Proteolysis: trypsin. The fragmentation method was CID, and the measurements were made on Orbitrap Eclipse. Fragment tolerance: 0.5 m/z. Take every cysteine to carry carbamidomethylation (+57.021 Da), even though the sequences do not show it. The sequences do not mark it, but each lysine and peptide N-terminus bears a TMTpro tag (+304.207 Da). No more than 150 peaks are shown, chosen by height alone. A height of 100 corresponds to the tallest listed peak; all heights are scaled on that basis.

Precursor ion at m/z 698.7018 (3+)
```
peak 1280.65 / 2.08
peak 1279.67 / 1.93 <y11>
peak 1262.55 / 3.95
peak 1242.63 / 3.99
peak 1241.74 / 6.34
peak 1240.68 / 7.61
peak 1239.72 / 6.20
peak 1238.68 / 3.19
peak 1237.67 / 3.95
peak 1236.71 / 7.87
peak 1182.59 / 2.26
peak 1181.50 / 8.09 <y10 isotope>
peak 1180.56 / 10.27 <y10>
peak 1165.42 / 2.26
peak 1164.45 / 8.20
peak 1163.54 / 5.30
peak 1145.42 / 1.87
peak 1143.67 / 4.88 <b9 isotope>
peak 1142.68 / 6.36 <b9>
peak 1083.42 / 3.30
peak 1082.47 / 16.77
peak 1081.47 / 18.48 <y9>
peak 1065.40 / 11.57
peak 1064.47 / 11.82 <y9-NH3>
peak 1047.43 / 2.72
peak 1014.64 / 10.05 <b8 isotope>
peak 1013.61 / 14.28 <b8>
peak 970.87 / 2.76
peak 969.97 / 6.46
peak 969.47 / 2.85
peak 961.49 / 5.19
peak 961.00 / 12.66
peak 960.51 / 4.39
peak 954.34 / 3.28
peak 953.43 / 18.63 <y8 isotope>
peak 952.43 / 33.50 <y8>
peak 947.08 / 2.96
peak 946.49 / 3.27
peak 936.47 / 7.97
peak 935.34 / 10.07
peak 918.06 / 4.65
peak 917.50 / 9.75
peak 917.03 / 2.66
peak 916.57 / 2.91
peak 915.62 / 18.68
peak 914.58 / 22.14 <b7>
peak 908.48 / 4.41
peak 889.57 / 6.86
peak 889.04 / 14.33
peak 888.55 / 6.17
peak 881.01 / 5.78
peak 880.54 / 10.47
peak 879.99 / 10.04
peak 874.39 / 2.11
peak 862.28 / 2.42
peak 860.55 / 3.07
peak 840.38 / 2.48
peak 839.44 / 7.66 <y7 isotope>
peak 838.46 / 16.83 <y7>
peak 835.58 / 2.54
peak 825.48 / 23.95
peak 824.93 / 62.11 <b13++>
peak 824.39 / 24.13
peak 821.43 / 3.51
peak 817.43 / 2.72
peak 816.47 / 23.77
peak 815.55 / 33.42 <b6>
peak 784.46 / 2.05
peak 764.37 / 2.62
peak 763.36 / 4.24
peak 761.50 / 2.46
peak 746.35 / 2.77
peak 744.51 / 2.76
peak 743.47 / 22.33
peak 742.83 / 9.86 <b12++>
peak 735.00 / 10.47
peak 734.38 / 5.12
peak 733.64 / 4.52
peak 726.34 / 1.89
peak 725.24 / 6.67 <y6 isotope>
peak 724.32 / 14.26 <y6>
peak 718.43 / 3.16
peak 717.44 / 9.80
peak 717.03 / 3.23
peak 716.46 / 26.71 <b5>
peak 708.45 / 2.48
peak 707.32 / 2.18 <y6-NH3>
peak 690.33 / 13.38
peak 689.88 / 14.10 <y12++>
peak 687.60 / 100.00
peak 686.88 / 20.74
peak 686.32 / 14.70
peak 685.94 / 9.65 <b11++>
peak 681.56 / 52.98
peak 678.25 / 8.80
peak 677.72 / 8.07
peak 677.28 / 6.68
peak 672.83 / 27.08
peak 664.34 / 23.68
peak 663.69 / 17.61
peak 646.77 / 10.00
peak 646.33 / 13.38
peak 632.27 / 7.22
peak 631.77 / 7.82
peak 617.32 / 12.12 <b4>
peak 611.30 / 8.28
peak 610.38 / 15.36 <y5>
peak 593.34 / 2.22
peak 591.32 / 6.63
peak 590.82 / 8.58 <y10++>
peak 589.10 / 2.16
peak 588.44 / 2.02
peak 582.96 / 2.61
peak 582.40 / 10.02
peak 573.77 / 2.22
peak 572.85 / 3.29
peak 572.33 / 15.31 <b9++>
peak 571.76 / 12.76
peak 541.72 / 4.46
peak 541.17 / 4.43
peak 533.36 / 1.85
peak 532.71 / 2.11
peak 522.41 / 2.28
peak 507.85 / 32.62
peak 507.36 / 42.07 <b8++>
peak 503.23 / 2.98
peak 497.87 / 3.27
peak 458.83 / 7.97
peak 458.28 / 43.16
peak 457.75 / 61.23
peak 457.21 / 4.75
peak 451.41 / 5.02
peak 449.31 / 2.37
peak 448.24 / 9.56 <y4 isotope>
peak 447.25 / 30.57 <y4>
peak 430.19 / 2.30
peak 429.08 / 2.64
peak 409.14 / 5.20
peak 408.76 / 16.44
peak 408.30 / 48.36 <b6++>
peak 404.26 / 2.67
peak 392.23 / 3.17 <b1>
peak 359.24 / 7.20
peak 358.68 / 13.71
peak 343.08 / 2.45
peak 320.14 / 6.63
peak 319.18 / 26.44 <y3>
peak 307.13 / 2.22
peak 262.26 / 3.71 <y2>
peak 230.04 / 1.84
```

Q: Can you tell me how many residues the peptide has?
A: It contains 17 residues.

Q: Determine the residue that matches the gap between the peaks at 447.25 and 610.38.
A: Taking the difference yields 163.13, in agreement with tyrosine (Y), residue mass 163.06.

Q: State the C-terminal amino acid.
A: The residue is arginine (R).

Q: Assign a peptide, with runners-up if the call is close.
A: SGPAVVVVENNNYQGSR, probability 99%

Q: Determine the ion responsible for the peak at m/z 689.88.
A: The signal at m/z 689.88 is annotated y12++: the last 12 residues (VVVENNNYQGSR), charge 2+.

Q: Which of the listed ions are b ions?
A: b1, b4, b5, b6, b7, b8, b9, b11, b12 and b13.

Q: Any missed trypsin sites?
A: Missed sites: 0.

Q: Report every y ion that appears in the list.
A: y2, y3, y4, y5, y6, y7, y8, y9, y10, y11 and y12.